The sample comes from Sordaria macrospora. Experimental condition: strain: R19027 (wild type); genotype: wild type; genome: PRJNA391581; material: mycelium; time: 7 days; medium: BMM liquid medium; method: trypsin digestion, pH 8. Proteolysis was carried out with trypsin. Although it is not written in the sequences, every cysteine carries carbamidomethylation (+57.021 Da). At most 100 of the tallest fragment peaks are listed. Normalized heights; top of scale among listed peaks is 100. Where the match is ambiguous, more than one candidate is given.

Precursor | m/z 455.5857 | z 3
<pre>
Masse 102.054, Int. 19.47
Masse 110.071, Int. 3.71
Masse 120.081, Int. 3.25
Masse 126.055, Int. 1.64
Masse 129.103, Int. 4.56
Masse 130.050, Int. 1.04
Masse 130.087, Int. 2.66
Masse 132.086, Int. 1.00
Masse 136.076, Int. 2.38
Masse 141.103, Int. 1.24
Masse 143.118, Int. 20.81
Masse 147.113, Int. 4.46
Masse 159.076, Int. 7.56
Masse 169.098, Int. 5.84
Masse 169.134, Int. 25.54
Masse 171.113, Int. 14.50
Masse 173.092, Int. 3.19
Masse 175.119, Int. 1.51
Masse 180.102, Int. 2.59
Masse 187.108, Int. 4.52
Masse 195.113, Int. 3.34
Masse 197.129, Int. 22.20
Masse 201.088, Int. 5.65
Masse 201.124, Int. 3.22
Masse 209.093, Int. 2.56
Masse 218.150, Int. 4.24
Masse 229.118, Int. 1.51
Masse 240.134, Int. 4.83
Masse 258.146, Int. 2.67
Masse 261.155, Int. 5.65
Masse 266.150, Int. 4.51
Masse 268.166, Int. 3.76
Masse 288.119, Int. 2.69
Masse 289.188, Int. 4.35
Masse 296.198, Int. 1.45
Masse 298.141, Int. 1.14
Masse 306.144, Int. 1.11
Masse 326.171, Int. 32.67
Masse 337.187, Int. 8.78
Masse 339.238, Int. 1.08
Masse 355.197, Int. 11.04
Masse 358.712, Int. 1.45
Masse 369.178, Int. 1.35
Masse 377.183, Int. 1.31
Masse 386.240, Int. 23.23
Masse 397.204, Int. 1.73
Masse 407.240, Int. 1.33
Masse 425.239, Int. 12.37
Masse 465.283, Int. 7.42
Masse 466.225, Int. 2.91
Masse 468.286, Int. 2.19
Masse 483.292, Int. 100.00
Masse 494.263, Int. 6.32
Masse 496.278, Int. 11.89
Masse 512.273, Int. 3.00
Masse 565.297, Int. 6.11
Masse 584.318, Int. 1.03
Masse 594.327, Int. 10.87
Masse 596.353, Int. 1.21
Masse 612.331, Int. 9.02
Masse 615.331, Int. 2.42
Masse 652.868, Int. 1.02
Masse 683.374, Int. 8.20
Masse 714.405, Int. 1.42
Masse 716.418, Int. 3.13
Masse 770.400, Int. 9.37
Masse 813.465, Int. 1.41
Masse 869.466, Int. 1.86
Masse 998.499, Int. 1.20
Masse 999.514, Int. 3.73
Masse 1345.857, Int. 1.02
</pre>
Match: VAPVEVSAEPPAAK [0.99]
Modifications: none | Mass error: +0.4 ppm | Bonds covered: 11 of 13 | Organism: Sordaria macrospora | Cleavage: one end was not made by the enzyme | Stretches of unproven order: V1-A2, V4-E5
Ion assignments: 102.05 = immonium E, 129.10 = y(1)-H2O, 130.09 = y(1)-NH3, 141.10 = internal AP-CO, 143.12 = a(2), 147.11 = y(1), 159.08 = internal SA, 169.10 = internal AP, 169.13 = internal PV-CO, 171.11 = b(2), 173.09 = internal AE-CO, 187.11 = internal VS, 195.11 = internal PP, 197.13 = internal PV, 201.09 = internal AE, 201.12 = y(2)-NH3, 218.15 = y(2), 229.12 = internal VE, 240.13 = internal PAA, 258.15 = internal VSA, 266.15 = internal PPA, 268.17 = b(3), 288.12 = internal SAE, 289.19 = y(3), 298.14 = internal AEP, 326.17 = internal PVE, 337.19 = internal PPAA, 386.24 = y(4), 425.24 = internal PVEV, 483.29 = y(5), 496.28 = b(5), 512.27 = internal PVEVS, 594.33 = y(6)-H2O, 612.33 = y(6), 683.37 = y(7), 770.40 = y(8), 869.47 = y(9)